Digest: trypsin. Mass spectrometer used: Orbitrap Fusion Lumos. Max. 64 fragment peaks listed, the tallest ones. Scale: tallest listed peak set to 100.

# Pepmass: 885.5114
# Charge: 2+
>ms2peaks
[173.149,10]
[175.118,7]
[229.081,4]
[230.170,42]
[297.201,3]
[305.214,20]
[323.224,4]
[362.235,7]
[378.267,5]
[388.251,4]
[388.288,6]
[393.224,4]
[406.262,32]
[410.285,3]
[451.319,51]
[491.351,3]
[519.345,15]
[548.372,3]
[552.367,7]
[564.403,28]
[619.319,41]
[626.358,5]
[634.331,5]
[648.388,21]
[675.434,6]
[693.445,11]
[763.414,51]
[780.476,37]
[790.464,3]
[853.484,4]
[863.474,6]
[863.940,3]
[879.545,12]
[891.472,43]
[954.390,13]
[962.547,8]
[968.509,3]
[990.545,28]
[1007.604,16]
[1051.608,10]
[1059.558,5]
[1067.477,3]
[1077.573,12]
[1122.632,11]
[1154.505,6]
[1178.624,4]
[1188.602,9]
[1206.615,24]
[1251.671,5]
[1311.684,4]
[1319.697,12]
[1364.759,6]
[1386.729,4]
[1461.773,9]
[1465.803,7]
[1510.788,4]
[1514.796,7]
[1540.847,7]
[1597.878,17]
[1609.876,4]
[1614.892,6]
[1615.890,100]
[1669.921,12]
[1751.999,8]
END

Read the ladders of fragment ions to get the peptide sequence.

For the precursor at m/z 885.5114 in charge state 2+, the neutral mass is 1769.008 Da.

Reading from the C-terminal end, the y series starts at water plus a proton (19.018):
y1 451.319: +432.301 = K(+304.21)
y2 564.403: +113.084 = L/I
y3 693.445: +129.042 = E
y4 780.476: +87.031 = S
y5 879.545: +99.069 = V
y6 1007.604: +128.059 = Q
y7 1122.632: +115.028 = D
y8 1251.671: +129.039 = E
y9 1364.759: +113.088 = L/I
The gap from the last y ion to the whole peptide (MH+) is 405.26, which corresponds to T with the terminal +304.21

From the N-terminus, the b series, with one proton (1.007) as its origin:
b1 406.262: +405.255 = T with the terminal +304.21
b2 519.345: +113.083 = L/I
b3 648.388: +129.043 = E
b4 763.414: +115.026 = D
b5 891.472: +128.058 = Q
b6 990.545: +99.073 = V
b7 1077.573: +87.028 = S
b8 1206.615: +129.042 = E
b9 1319.697: +113.082 = L/I
Mass difference, last b ion to MH+ minus H2O: 432.31 = K(+304.21)

Peptide matched to the spectrum: [TMTpro]-TLEDQVSELK[TMTpro], computed mass 1769.007 Da. The ladders do not distinguish L from I.

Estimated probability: 99%
Explained peaks:
451.319: y1
564.403: y2
693.445: y3
780.476: y4
879.545: y5
1007.604: y6
1122.632: y7
1251.671: y8
1364.759: y9
406.262: b1
519.345: b2
648.388: b3
763.414: b4
891.472: b5
990.545: b6
1077.573: b7
1206.615: b8
1319.697: b9
675.434: y3-18
1059.558: b7-18
1188.602: b8-18
378.267: a1
491.351: a2
863.474: a5
962.547: a6
1178.624: a8
305.214: cleaved tag